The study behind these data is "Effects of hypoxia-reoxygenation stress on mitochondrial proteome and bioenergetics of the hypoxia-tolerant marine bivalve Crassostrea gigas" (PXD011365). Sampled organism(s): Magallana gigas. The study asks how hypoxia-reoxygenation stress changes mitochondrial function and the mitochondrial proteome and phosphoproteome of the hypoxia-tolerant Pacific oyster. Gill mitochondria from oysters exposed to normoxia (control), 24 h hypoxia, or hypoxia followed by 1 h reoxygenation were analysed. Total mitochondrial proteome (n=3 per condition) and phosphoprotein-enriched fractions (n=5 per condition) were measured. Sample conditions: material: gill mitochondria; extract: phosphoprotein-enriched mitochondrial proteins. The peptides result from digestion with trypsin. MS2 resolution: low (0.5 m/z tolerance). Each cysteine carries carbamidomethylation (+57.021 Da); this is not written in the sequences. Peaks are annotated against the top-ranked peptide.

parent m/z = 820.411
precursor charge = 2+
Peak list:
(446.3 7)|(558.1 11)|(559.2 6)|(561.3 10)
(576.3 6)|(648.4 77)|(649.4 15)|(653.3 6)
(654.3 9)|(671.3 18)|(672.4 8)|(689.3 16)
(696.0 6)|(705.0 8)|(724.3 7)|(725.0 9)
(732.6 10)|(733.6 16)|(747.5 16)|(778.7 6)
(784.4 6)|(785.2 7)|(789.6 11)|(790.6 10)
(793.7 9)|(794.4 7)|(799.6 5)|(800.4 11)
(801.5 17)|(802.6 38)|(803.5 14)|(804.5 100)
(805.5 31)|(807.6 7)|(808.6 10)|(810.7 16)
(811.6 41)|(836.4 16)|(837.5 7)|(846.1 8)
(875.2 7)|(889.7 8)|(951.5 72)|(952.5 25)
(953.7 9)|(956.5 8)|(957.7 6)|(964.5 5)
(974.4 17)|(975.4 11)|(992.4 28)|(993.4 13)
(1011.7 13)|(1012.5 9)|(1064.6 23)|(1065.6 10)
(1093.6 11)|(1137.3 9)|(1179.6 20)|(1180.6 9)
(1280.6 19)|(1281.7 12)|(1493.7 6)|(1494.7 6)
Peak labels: 446.3: y_4 | 561.3: y_5 +D | 648.4: y_6 +S | 747.5: y_7 +V | 804.5: y_8 +G | 951.5: y_9 +F | 1064.6: y_10 +L | 1179.6: y_11 +D | 1280.6: y_12 +T | 705.0: y_13++ +Q | 733.6: y_14++ +G | 576.3: b_6 | 689.3: b_7 +L | 836.4: b_8 +F | 992.4: b_10 +GV | 1493.7: b_15 | 696.0: y_13-H2O++ | 671.3: b_7-H2O | 974.4: b_10-H2O | 964.5: a_10 | 811.6: prec-H2O++ | 649.4: y_6 M+1 | 805.5: y_8 M+1 | 837.5: b_8 M+1 | 952.5: y_9 M+1 | 993.4: b_10 M+1 | 1065.6: y_10 M+1 | 1180.6: y_11 M+1 | 1281.7: y_12 M+1 | 1494.7: b_15 M+1
Leading candidate: SSGQTDLFGVSDTVVK
How sure: 99%
Lower-ranked matches: none
Molecular formula: C70H114N18O27; Calculated mass: 1638.8101 Da; Cleavages seen: 12 of 15; Neutral mass: 1638.807 Da; Order taken from the database: T13-V15